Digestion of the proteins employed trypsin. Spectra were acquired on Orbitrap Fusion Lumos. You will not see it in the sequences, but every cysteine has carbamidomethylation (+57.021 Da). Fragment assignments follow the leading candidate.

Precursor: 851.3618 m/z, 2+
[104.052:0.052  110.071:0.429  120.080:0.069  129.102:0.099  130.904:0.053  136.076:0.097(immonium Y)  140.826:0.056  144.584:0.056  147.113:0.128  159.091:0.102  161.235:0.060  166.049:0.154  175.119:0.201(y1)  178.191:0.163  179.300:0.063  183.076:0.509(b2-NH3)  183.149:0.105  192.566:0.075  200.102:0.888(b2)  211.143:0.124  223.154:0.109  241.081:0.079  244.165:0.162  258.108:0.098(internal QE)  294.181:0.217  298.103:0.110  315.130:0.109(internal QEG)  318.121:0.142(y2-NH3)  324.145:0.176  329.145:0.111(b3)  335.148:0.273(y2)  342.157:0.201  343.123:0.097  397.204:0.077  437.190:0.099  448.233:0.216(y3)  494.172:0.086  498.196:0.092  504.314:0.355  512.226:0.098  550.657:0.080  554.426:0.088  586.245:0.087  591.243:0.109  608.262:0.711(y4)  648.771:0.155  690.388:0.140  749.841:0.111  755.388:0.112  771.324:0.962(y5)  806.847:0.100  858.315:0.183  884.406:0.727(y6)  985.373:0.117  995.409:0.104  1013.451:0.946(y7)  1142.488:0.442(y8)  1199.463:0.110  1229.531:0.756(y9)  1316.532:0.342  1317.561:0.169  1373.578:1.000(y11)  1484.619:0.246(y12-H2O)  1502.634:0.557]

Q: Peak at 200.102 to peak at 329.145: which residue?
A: Here the gap is 129.043, a match for glutamate (E) with its residue mass of 129.043.

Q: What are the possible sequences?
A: AQEGSSEELYCICR
How sure: 99%
Alternatives: none found

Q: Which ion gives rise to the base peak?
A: The ion y11 gives the peak at m/z 1373.578; it corresponds to the last 11 residues (GSSEELYCICR), charge 1+.

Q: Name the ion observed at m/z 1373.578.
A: m/z 1373.578 is identified as y11, representing the last 11 residues (GSSEELYCICR), charge 1+.

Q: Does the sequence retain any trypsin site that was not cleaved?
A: Missed sites: 0.